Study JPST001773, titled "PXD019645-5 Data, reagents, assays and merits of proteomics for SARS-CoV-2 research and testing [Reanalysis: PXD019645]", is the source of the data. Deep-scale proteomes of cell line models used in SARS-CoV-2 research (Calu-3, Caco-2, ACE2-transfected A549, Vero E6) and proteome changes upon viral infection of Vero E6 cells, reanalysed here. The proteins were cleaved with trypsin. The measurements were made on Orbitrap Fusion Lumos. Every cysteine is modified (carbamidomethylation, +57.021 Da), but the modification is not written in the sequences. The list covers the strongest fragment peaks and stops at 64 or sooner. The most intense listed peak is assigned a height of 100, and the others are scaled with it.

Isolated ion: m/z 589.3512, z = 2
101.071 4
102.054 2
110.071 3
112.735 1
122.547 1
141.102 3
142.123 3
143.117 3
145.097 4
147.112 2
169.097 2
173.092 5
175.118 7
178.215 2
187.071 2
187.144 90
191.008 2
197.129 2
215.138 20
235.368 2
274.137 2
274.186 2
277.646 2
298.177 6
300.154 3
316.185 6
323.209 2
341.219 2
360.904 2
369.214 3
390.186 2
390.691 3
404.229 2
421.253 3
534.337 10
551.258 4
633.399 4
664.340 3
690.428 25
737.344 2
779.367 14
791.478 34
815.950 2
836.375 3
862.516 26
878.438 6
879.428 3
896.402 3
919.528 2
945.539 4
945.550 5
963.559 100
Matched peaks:
963.559  y9
187.144  a2
791.478  y7
862.516  y8
690.428  y6
215.138  b2
534.337  y4
175.118  y1
316.185  b3
298.177  b3-H2O
173.092  internal-TA
945.550  y9-H2O
145.097  internal-TA-CO
633.399  y5
369.214  b4-H2O
421.253  y3
404.229  y3-NH3
274.137  internal-TAT
274.186  y2
197.129  b2-H2O
Ranked matches:
- TITATGVLFVR (almost certain, 99%)
Modifications: none | Chemical formula: C54H92N14O15 | Theoretical neutral mass: 1176.6867 Da | Error: +1.0 ppm | Cleavages seen: 9 of 10 | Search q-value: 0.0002 | Order taken from the database: T1-I2